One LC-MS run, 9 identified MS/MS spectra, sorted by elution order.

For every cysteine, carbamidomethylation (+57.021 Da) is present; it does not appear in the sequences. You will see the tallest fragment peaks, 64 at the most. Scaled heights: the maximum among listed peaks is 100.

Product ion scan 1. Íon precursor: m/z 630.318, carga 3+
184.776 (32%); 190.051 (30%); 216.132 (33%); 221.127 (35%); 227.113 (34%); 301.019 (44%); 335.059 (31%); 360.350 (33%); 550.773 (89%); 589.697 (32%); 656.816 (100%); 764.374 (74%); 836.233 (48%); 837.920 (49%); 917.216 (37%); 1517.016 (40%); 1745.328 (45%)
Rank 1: LTFSKPDHDRFPCLR
ID confidence: 90%
Calculated mass: 1887.9414 Da; Organism: Nitrospira moscoviensis
Fragment matches:
| m/z | ion |
|---|---|
| 550.773 | y8²⁺ |
| 656.816 | y10²⁺ |
| 764.374 | y12²⁺ |
| 837.920 | y13²⁺ |

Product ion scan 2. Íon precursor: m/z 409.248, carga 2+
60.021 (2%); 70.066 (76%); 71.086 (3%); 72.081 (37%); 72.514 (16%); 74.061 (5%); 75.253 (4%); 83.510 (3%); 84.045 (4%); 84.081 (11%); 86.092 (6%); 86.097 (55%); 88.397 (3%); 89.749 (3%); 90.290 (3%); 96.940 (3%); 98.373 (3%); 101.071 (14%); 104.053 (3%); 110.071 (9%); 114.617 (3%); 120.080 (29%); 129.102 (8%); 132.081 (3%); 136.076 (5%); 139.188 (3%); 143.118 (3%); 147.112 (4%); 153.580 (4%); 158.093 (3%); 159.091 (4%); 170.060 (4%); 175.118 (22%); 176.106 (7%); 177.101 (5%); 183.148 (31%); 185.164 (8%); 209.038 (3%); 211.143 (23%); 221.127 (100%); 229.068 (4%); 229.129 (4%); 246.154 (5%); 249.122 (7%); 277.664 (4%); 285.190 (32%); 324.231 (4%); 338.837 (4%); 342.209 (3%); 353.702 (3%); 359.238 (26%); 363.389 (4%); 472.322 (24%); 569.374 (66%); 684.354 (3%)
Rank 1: TFPLLAR
ID confidence: 99%
Calculated mass: 816.4858 Da; Organism: Nitrospira moscoviensis
Fragment matches:
| m/z | ion |
|---|---|
| 70.066 | Imm-P |
| 74.061 | a1 |
| 86.097 | Imm-L/I |
| 120.080 | Imm-F |
| 158.093 | y1-NH3 |
| 175.118 | y1 |
| 183.148 | internal PL-CO |
| 211.143 | internal PL |
| 221.127 | a2 |
| 229.129 | y2-NH3 |
| 246.154 | y2 |
| 249.122 | b2 |
| 285.190 | y5²⁺ |
| 342.209 | y3-NH3 |
| 359.238 | y3 |
| 472.322 | y4 |
| 569.374 | y5 |

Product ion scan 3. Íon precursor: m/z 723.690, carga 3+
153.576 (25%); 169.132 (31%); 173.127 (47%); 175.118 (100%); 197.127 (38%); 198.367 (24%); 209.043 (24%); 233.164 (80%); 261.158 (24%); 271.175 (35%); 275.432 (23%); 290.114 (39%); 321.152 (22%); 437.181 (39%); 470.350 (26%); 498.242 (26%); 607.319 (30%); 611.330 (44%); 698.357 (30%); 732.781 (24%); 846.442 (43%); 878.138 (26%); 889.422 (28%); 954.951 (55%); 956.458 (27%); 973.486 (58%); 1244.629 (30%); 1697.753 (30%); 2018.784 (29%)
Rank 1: IFPVDSEHSAIFQSLEGHR
ID confidence: 90%
Calculated mass: 2168.0651 Da; Organism: Nitrospira moscoviensis
Fragment matches:
| m/z | ion |
|---|---|
| 169.132 | internal PV-CO |
| 175.118 | y1 |
| 197.127 | internal PV |
| 233.164 | a2 |
| 261.158 | b2 |
| 498.242 | y4 |
| 611.330 | y5 |
| 698.357 | y6 |
| 954.951 | y17²⁺ |
| 956.458 | y8-NH3 |
| 973.486 | y8 |
| 1244.629 | y11 |

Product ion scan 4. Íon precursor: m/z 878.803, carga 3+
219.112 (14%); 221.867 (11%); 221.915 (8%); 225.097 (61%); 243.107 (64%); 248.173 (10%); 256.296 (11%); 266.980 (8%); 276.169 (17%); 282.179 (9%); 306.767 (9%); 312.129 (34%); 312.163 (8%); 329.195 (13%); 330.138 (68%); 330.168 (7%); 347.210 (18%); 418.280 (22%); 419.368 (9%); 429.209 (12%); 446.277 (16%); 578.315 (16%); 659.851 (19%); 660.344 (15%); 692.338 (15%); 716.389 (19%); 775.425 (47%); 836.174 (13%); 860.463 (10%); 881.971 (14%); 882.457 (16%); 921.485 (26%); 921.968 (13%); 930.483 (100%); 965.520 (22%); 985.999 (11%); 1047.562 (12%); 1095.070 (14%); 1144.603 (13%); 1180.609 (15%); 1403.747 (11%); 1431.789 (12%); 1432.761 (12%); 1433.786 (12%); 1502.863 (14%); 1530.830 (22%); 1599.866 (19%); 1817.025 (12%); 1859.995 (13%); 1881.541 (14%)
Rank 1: KFAVSLEPPGGRPQPTGPLYLVSHS
ID confidence: 90%
Calculated mass: 2633.3966 Da; Organism: Nitrospira moscoviensis
Fragment matches:
| m/z | ion |
|---|---|
| 219.112 | internal FA |
| 225.097 | y2-H2O |
| 243.107 | y2 |
| 248.173 | a2 |
| 276.169 | b2 |
| 312.129 | y3-H2O |
| 329.195 | b3-H2O |
| 330.138 | y3 |
| 330.168 | internal SLE |
| 347.210 | b3 |
| 418.280 | a4 |
| 429.209 | y4 |
| 446.277 | b4 |
| 775.425 | b7 |
| 860.463 | b17²⁺ |
| 881.971 | y17²⁺ |
| 921.485 | y18-H2O²⁺ |
| 921.968 | y18-NH3²⁺ |
| 930.483 | y18²⁺ |
| 965.520 | b19²⁺ |
| 985.999 | y19-H2O²⁺ |
| 1095.070 | y21²⁺ |
| 1144.603 | y22²⁺ |
| 1859.995 | y18 |

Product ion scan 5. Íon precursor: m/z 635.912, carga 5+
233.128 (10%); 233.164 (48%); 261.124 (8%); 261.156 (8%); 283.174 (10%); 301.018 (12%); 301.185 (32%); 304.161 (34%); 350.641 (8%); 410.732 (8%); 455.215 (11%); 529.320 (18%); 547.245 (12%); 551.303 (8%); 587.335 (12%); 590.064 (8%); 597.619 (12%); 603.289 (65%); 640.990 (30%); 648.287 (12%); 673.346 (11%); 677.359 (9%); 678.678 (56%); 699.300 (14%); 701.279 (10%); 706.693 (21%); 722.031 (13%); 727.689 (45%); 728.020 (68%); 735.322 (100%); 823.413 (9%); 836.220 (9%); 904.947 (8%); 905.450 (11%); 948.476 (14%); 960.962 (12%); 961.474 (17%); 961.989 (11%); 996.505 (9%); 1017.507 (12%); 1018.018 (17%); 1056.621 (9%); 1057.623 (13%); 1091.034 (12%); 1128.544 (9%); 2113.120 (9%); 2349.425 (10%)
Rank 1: RLPGVEQAHSCFGRPDIIM(ox)FISTQDER
ID confidence: 90%
Calculated mass: 3174.5339 Da; Organism: Nitrospira moscoviensis
Fragment matches:
| m/z | ion |
|---|---|
| 233.164 | internal FI-CO |
| 261.124 | internal IM(ox) |
| 261.156 | internal FI |
| 304.161 | y2 |
| 547.245 | y4 |
| 603.289 | b16³⁺ |
| 640.990 | b17³⁺ |
| 648.287 | y5 |
| 678.678 | b18³⁺ |
| 727.689 | b19³⁺ |
| 728.020 | b19³⁺+i |
| 735.322 | y6 |
| 960.962 | b17²⁺ |
| 1017.507 | b18²⁺ |
| 1091.034 | b19²⁺ |

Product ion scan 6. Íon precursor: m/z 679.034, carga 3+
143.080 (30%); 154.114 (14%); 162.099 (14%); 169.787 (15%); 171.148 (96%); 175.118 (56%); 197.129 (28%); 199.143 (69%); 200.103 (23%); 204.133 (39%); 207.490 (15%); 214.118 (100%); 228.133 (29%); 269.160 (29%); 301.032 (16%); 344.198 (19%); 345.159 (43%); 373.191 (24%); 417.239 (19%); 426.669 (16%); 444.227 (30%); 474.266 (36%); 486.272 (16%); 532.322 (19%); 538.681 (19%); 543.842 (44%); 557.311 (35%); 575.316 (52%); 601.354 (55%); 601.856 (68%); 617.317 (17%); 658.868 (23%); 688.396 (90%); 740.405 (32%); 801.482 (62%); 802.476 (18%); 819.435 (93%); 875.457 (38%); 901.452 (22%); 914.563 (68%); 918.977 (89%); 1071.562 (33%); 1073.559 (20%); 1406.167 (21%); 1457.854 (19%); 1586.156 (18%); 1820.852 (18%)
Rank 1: VVAQGTYDDLLATRPIFR
ID confidence: 90%
Calculated mass: 2034.0898 Da; Organism: Nitrospira moscoviensis
Fragment matches:
| m/z | ion |
|---|---|
| 171.148 | a2 |
| 175.118 | y1 |
| 199.143 | b2 |
| 532.322 | y4 |
| 543.842 | y9²⁺ |
| 601.354 | y10²⁺ |
| 601.856 | y10²⁺+i |
| 658.868 | y11²⁺ |
| 740.405 | y12²⁺ |
| 819.435 | y14²⁺ |
| 918.977 | y16²⁺ |
Further peaks fit a co-eluting peptide: AAAMVLIITGNVGK/2 at m/z 679.39, with b2 143.080, y2 204.133, b3 214.118, b4 345.159, b5 444.227, y5 474.266, b6 557.311, y6 575.316, y7 688.396, y8 801.482, y9 914.563

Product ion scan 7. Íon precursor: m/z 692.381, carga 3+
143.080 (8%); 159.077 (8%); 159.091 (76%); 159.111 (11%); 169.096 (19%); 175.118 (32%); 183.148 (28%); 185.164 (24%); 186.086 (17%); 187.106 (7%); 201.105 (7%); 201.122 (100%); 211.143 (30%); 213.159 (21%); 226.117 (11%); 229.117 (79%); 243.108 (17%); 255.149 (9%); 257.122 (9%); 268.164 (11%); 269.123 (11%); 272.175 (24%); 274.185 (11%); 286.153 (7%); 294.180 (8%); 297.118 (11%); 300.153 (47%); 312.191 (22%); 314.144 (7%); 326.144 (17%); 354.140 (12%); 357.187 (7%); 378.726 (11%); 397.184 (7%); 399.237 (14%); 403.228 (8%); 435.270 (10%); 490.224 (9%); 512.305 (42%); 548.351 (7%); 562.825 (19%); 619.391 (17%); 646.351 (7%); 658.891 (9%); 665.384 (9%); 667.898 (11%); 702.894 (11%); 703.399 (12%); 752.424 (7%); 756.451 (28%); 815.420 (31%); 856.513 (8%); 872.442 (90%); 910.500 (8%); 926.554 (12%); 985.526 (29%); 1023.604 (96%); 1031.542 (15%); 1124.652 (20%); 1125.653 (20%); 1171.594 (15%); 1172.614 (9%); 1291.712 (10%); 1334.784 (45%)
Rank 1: DIAAGGQGAPLTPAVHALLFR
ID confidence: 99%
Calculated mass: 2074.1324 Da; Organism: Nitrospira moscoviensis
Fragment matches:
| m/z | ion |
|---|---|
| 143.080 | internal AA |
| 169.096 | internal AP |
| 175.118 | y1 |
| 183.148 | internal PL-CO |
| 186.086 | internal GQ |
| 201.122 | a2 |
| 211.143 | internal PL |
| 226.117 | internal GAP |
| 229.117 | b2 |
| 243.108 | internal GGQ |
| 257.122 | internal QGA |
| 268.164 | internal PAV |
| 294.180 | internal PLT-H2O |
| 300.153 | b3 |
| 312.191 | internal PLT |
| 314.144 | internal AGGQ |
| 378.726 | y6²⁺ |
| 435.270 | y3 |
| 512.305 | y9²⁺ |
| 548.351 | y4 |
| 562.825 | y10²⁺ |
| 619.391 | y5 |
| 658.891 | y12-H2O²⁺ |
| 667.898 | y12²⁺ |
| 756.451 | y6 |
| 926.554 | y8 |
| 1023.604 | y9 |
| 1124.652 | y10 |
| 1125.653 | y10+i |
| 1334.784 | y12 |
Further peaks fit a co-eluting peptide: LVWLGPSLDEVR/2 at m/z 692.38, with b2 213.159, y2 274.185, b3 399.237, y3 403.228, y7 815.420, y8 872.442, y9 985.526

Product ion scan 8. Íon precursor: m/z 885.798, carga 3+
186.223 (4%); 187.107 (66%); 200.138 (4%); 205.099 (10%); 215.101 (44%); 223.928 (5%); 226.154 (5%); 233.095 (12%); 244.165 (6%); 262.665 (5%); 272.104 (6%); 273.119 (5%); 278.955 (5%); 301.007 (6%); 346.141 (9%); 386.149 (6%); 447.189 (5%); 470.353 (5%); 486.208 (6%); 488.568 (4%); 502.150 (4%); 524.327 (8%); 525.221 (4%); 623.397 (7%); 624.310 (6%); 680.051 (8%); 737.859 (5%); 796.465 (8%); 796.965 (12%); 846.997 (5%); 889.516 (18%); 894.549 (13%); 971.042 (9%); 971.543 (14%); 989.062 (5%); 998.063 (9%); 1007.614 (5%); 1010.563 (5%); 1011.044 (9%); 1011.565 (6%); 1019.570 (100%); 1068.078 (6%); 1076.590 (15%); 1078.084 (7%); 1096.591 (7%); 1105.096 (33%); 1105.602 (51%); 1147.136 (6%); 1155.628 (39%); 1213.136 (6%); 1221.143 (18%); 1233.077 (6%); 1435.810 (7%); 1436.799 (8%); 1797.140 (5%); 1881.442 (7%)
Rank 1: DVMTGNPYSVRPETTLGTLVHVLR
ID confidence: 99%
Calculated mass: 2654.3850 Da; Organism: Nitrospira moscoviensis
Fragment matches:
| m/z | ion |
|---|---|
| 187.107 | a2 |
| 205.099 | internal MT-CO |
| 215.101 | b2 |
| 233.095 | internal MT |
| 262.665 | y4²⁺ |
| 273.119 | internal TGN |
| 346.141 | b3 |
| 447.189 | b4 |
| 524.327 | y4 |
| 623.397 | y5 |
| 796.465 | y14²⁺ |
| 796.965 | y14²⁺+i |
| 889.516 | y16²⁺ |
| 894.549 | y8 |
| 971.042 | y17²⁺ |
| 971.543 | y17²⁺+i |
| 1010.563 | y18-H2O²⁺ |
| 1011.044 | y18-NH3²⁺ |
| 1019.570 | y18²⁺ |
| 1068.078 | y19-NH3²⁺ |
| 1076.590 | y19²⁺ |
| 1096.591 | y20-NH3²⁺ |
| 1105.096 | y20²⁺ |
| 1105.602 | y20²⁺+i |
| 1155.628 | y21²⁺ |
| 1221.143 | y22²⁺ |
| 1435.810 | y13 |

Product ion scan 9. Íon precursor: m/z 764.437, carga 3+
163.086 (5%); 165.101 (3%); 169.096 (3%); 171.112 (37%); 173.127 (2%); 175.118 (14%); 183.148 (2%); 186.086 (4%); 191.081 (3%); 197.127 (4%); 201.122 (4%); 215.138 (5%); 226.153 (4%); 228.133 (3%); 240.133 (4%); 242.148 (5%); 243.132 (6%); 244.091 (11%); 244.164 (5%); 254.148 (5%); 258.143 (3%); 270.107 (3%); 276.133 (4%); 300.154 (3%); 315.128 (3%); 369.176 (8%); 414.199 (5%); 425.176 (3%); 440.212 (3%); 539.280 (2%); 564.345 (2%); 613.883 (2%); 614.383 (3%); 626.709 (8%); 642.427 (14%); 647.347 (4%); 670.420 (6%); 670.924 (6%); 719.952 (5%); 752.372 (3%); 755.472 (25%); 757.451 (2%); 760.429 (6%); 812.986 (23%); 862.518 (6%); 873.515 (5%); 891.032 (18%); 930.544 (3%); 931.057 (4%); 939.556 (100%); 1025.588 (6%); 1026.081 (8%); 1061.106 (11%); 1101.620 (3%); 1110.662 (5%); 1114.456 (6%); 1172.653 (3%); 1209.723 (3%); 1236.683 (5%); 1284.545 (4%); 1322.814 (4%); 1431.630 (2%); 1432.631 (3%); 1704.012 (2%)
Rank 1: AVAGDPGVDAVLVTIRDGVLVVR
ID confidence: 99%
Calculated mass: 2290.3009 Da; Organism: Nitrospira moscoviensis
Fragment matches:
| m/z | ion |
|---|---|
| 171.112 | b2 |
| 173.127 | internal VT-CO |
| 175.118 | y1 |
| 197.127 | internal TI-H2O |
| 201.122 | internal VT |
| 215.138 | internal TI |
| 228.133 | internal VAG |
| 242.148 | b3 |
| 244.091 | internal AGD |
| 254.148 | internal PGV |
| 270.107 | internal GDP |
| 369.176 | internal DPGV |
| 414.199 | b5 |
| 440.212 | internal PGVDA |
| 539.280 | internal PGVDAV |
| 564.345 | y10²⁺ |
| 613.883 | y11²⁺ |
| 614.383 | y11²⁺+i |
| 642.427 | y6 |
| 670.420 | y12²⁺ |
| 670.924 | y12²⁺+i |
| 719.952 | y13²⁺ |
| 755.472 | y14²⁺ |
| 757.451 | y7 |
| 812.986 | y15²⁺ |
| 862.518 | y16²⁺ |
| 891.032 | y17²⁺ |
| 930.544 | y18-H2O²⁺ |
| 939.556 | y18²⁺ |
| 1025.588 | y20²⁺ |
| 1061.106 | y21²⁺ |
| 1101.620 | y22-H2O²⁺ |
| 1110.662 | y10-NH3 |
| 1209.723 | y11-NH3 |
| 1322.814 | y12-NH3 |

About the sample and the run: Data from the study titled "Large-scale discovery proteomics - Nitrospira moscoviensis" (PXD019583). Sample species: Nitrospira moscoviensis. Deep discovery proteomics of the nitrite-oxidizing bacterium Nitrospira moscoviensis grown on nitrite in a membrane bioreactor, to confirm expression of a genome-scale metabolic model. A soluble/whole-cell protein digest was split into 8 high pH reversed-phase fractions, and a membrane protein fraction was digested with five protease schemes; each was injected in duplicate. Conditions of this sample: run type: fraction series; strain: M-1; genome: NZ_CP011801.1; material: cells; medium: NOB mineral salts medium with nitrite; setting: membrane bioreactor, steady state; extract: soluble protein fraction, high pH reversed-phase fractionated; fraction: high pH fraction 7. enzyme=trypsin. These spectra were measured on Q Exactive.